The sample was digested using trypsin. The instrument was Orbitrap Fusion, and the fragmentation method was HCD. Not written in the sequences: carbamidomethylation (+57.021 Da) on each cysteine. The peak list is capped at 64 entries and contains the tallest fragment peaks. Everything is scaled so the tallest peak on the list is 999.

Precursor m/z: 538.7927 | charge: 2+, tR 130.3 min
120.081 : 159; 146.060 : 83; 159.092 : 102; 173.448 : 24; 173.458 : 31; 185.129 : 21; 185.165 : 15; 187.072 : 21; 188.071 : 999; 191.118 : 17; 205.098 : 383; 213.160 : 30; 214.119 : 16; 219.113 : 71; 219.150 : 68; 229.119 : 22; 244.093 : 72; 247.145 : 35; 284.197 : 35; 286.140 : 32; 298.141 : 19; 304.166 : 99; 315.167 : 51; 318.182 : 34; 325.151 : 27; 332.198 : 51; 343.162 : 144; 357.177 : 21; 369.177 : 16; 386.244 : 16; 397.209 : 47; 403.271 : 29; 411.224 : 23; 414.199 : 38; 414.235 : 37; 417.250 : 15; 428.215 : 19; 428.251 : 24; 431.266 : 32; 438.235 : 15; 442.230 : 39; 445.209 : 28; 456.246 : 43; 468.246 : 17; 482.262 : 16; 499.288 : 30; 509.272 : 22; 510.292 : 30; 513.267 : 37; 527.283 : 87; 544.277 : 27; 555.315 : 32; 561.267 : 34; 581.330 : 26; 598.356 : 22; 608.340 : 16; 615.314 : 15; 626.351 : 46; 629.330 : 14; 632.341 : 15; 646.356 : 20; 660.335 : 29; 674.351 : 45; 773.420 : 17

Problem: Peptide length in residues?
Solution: Residues: 10.

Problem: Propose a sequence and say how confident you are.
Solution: VGGEVLAFVW (confidence 99%)

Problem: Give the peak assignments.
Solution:
ion	m/z
imm(F)	120.081
imm(W)	159.092
y1	205.098
b3	214.119
int. GGE	244.093
int. VLA	284.197
int. GEV	286.140
y2	304.166
a4	315.167
int. AFV	318.182
b4-H2O	325.151
int. LAF	332.198
b4	343.162
a5	414.235
int. VLAF	431.266
b5	442.230
b6	555.315
a7	598.356
b7-H2O	608.340
b7	626.351
b8	773.420

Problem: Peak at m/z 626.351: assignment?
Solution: m/z 626.351 = b7; the first 7 residues (VGGEVLA), charge 1+.

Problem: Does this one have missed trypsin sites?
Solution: None were missed.

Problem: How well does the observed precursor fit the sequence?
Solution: Using the theoretical m/z of 538.7924, one obtains an error of +0.6 ppm.

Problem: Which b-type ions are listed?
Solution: b3, b4, b5, b6, b7 and b8.